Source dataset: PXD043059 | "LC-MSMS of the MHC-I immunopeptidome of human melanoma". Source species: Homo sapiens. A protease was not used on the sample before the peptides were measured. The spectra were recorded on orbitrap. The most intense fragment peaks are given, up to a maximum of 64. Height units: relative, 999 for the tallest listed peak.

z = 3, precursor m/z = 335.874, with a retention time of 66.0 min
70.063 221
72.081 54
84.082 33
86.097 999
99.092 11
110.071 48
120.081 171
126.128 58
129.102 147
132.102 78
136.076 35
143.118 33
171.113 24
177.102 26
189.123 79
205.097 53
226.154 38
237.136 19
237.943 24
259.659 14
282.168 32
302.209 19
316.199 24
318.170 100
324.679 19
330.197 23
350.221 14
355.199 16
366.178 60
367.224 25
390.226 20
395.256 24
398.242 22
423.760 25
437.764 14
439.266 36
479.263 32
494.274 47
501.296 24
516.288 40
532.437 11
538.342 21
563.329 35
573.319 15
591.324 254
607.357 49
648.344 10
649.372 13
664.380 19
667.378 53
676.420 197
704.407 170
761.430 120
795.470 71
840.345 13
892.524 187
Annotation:
mz,ion
86.097,imm L/I
591.324,int PKEVH
70.063,imm P
892.524,y_8
704.407,b_6
189.123,y_2
132.102,y_1
795.470,y_7
366.178,int EVH
72.081,imm V
667.378,y_6
110.071,imm H
494.274,int KEVH
226.154,int PK
439.266,y_4
84.082,imm K-NH3
479.263,int EVHI
171.113,y_2-H2O
330.197,precursor-NH3(3+)
398.242,y_7(2+)
538.342,y_5
237.136,int VH
302.209,y_3
355.199,int PKE
437.764,b_8(2+)
350.221,int VHI
649.372,y_6-H2O
Interpretation: LPKEVHIGL [99%]
Elemental formula: C47H80N12O12
Monoisotopic mass: 1004.6019 Da
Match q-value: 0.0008
From protein: DBF4-type zinc finger-containing protein 2 (ZDBF2, Q9HCK1)
Measured neutral mass: 1004.600 Da